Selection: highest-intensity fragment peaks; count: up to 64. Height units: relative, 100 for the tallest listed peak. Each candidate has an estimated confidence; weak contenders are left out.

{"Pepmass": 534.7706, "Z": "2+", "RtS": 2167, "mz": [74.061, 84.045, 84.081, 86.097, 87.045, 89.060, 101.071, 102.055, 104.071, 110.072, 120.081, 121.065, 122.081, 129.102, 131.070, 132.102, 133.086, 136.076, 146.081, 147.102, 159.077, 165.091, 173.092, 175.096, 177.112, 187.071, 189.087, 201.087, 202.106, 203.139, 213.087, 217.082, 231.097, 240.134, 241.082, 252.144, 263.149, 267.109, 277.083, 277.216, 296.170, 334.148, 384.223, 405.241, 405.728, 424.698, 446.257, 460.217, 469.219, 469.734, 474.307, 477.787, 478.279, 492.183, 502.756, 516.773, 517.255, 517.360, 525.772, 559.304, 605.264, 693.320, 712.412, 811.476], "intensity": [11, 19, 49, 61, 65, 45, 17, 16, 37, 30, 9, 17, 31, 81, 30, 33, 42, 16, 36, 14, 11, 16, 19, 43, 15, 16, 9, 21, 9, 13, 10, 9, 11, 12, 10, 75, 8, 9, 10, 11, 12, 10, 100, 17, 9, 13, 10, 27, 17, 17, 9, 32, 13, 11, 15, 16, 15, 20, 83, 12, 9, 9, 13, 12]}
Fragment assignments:
132.102: y1
203.139: y2
446.257: y4
405.728: y7++
469.219: b8++
241.082: b2-H2O
492.183: b4-H2O
605.264: b5-H2O
424.698: b7-H2O++
460.217: b8-H2O++
102.055: a1
231.097: a2
525.772: p-H2O++
84.045: imm(E-H2O)
84.081: imm(K-NH3)
86.097: imm(L/I)
110.072: imm(H)
Leading candidate: EENHIKDAL (95%)
Molecular formula: C45H73N13O17; Monoisotopic mass: 1067.5247 Da; Precursor mass error: +1.8 ppm; Bond coverage: 4 of 8; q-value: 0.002; From protein: Exportin-5 (XPO5, Q9HAV4); Species: Homo sapiens; Neutral mass: 1067.527 Da; Order taken from the database: N3-I5, K6-D7

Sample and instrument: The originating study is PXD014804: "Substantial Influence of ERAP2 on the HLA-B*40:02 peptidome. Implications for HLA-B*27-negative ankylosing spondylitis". The sample originates from Homo sapiens. Sample conditions: strain: HMy2.C1R transfected with HLA-B*40:02; material: B lymphoblastoid cells; extract: HLA class I-bound peptides (W6/32 immunoaffinity, acid elution). Digestion enzyme: none used. Spectra from Q Exactive, fragmentation method HCD.